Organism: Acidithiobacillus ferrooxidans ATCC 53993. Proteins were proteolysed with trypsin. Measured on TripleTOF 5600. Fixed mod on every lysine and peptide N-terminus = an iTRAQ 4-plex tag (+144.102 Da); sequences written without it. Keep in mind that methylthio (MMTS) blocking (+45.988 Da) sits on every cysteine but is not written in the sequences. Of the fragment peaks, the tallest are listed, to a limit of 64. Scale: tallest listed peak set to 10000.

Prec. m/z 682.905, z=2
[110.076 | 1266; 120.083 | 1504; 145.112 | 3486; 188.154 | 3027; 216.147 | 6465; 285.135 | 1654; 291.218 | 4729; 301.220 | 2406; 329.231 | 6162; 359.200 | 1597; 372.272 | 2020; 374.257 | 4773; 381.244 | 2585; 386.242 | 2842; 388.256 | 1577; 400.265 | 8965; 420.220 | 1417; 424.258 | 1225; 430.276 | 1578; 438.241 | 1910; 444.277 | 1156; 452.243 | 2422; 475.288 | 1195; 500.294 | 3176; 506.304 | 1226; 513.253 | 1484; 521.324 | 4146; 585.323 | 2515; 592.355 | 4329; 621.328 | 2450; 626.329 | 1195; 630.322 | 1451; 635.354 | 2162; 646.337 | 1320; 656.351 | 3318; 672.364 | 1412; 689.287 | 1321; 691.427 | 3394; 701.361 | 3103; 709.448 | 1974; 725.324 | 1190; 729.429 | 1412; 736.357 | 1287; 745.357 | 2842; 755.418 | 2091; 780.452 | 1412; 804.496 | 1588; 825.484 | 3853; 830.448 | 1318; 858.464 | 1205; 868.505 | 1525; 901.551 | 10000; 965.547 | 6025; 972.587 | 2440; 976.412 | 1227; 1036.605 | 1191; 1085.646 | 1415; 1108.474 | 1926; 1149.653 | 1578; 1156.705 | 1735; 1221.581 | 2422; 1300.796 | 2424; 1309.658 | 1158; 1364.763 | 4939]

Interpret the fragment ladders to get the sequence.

The neutral mass calculated from the precursor m/z 682.905 and charge 2+ is 1363.795 Da.

Reading from the C-terminal end, the y series starts at water plus a proton (19.018):
y1 291.218: +272.200 = K(+144.10)
y3 585.323: +294.105 = a gap that fits F + M(+15.99), or M + Y (order open)
y4 656.351: +71.028 = A
y5 755.418: +99.067 = V
y6 868.505: +113.087 = L/I
y7 965.547: +97.042 = P
From the last y ion to the whole peptide (MH+): 399.26 = a gap that fits R + V, after taking off the terminal +144.10 (order open)

b ladder from the N-terminus, baseline proton = 1.007:
b1 216.147: +215.140 = A with the terminal +144.10
b2 329.231: +113.084 = L/I
b3 400.265: +71.034 = A

Putting the steps together: ALAPLVA[294.105]K. This is not a full sequence. I and L are not distinguished.

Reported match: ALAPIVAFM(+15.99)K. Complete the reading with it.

The gap of 294.105 is FM(+15.99), calculated 294.104.
Its calculated mass is 1363.814 Da, and the precursor gives 1363.795.

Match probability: 99%
Fragment ions:
| m/z | ion |
|---|---|
| 291.218 | y1+ +K |
| 585.323 | y3+ +FM(+15.99) |
| 656.351 | y4+ +A |
| 755.418 | y5+ +V |
| 868.505 | y6+ +I |
| 965.547 | y7+ +P |
| 1036.605 | y8+ +A |
| 216.147 | b1+ +A |
| 329.231 | b2+ +L |
| 400.265 | b3+ +A |
| 521.324 | y3-CH4SO+ |
| 592.355 | y4-CH4SO+ |
| 691.427 | y5-CH4SO+ |
| 188.154 | a1+ |
| 372.272 | a3+ |
| 120.083 | imm F |